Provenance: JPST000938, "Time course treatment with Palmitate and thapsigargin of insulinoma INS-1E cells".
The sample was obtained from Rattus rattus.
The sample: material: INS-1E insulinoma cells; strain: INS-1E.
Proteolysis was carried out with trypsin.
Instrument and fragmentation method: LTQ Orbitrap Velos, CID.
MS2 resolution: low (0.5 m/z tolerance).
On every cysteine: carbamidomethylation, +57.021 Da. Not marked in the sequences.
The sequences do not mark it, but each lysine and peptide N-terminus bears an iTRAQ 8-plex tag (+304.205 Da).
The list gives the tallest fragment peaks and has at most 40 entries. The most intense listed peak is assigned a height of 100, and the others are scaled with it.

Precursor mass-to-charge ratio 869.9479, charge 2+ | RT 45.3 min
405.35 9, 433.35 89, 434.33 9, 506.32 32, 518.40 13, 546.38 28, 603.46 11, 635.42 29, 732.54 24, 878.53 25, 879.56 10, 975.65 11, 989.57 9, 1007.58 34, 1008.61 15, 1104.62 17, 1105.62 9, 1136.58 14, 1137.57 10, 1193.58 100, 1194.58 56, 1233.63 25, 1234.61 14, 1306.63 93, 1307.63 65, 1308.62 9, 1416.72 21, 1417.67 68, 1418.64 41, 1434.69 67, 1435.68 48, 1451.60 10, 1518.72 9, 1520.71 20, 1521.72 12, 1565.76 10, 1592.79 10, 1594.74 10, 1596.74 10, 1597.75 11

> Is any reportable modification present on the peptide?
No modification to report.

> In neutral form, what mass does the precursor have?
That works out to 1737.881 Da: (m/z − 1.00728) × 2.

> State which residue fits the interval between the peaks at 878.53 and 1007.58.
Delta = 129.05; match: glutamate (E) (residue mass 129.04).

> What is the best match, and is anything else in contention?
QLGEENEEFALR 0.99

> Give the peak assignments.
m/z 1193.58: y10
m/z 1306.63: y11
m/z 433.35: b1
m/z 1434.69: b10-NH3
m/z 1307.63: y11 13C
m/z 1194.58: y10 13C
m/z 1435.68: b10-NH3 13C
m/z 1007.58: y8
m/z 506.32: y4
m/z 635.42: y5
m/z 546.38: b2
m/z 878.53: y7
m/z 1233.63: b8
m/z 732.54: b4
m/z 1104.62: b7
m/z 1008.61: y8 13C
m/z 1234.61: b8 13C
m/z 1136.58: y9
m/z 518.40: a2
m/z 975.65: b6
m/z 603.46: b3
m/z 879.56: y7 13C
m/z 1137.57: y9 13C
m/z 1105.62: b7 13C
m/z 989.57: y8-H2O
m/z 434.33: b1 13C
m/z 405.35: a1

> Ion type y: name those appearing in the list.
y4, y5, y7, y8, y9, y10 and y11.

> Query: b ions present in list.
b1, b2, b3, b4, b6, b7 and b8.